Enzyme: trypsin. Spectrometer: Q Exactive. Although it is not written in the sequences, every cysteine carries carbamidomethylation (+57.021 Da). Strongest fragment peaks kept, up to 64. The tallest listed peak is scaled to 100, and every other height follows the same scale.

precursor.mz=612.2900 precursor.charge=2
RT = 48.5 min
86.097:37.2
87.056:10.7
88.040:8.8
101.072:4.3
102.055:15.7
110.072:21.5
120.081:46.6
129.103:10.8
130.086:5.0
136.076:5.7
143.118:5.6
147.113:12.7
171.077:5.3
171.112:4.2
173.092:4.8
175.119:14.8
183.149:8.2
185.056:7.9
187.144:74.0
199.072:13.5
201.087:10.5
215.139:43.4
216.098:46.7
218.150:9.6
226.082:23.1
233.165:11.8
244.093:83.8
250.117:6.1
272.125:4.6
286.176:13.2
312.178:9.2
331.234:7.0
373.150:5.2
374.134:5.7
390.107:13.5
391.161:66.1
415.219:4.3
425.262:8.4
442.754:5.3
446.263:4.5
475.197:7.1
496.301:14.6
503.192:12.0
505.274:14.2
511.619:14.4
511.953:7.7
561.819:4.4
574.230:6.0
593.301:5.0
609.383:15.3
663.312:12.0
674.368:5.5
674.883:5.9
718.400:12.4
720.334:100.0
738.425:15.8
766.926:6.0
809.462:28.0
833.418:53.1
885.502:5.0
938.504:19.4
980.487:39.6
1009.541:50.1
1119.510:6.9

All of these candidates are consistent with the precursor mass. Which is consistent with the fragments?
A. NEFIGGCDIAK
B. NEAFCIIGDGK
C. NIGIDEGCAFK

Option A. b and y ions matched to peaks: 10 for A, 3 for B and 1 for C.

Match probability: 0.99
Peak identities: y7 720.334, b2 244.093, b3 391.161, y8 833.418, a2 216.098, imm(F) 120.081, y9 980.487, imm(L/I) 86.097, b2-18 226.082, imm(E) 102.055, int GGCD 390.107, y1 147.113, y6 663.312, y1-18 129.103, a1 87.056, y2 218.150, imm(D) 88.040, y3 331.234, b3-17 374.134, int IG-28 143.118, b3-18 373.150, y1-17 130.086, y4 446.263, int IG 171.112